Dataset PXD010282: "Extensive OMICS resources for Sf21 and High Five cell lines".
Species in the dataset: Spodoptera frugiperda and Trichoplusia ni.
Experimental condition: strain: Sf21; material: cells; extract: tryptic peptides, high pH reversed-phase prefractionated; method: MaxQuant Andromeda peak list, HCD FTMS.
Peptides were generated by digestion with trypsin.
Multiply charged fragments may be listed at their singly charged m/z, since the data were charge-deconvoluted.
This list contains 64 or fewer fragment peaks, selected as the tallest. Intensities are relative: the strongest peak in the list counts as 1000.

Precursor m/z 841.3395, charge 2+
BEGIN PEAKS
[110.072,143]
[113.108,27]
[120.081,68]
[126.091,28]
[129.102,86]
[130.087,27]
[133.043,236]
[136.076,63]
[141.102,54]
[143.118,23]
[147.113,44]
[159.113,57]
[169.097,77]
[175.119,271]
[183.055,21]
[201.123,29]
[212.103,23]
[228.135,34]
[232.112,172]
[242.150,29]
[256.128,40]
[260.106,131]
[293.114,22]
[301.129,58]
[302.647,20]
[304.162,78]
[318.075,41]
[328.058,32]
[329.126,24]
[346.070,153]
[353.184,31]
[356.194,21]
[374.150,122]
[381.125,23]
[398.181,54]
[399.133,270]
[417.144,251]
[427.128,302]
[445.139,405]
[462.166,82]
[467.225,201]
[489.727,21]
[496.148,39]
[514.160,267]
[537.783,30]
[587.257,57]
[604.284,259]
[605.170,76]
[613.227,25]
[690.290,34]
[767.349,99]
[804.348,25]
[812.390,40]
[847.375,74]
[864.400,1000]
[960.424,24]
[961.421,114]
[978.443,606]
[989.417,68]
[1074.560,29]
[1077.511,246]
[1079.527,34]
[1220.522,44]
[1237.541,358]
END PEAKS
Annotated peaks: y1 +R (175.12), y2 +E (304.16), y3 +Y (467.23), y4 +H (604.28), y5 +Y (767.35), y6 +P (864.40), y7 +N (978.44), y7^2 (489.73), y8 +V (1077.51), y9 +C(cam) (1237.54), b3 +C(pyrocam)DS (346.07), b4 +V (445.14), b5 +C(cam) (605.17), y4-17 (587.26), y6-17 (847.38), y7-18 (960.42), y7-17 (961.42), y9-17 (1220.52), b3-18 (328.06), b4-18 (427.13), a3 (318.08), a4 (417.14), internal NP (212.10), internal VC(cam)-28 (232.11), internal VC(cam) (260.11), internal YE (293.11), internal YH (301.13), internal C(cam)VN (374.15), internal PYH (398.18), internal DSVC(cam) (462.17), internal PYHYE (690.29), H immonium (110.07), C(cam) immonium (133.04), Y immonium (136.08)
Leading candidate: C(pyrocam)DSVC(cam)VNPYHYER - leaning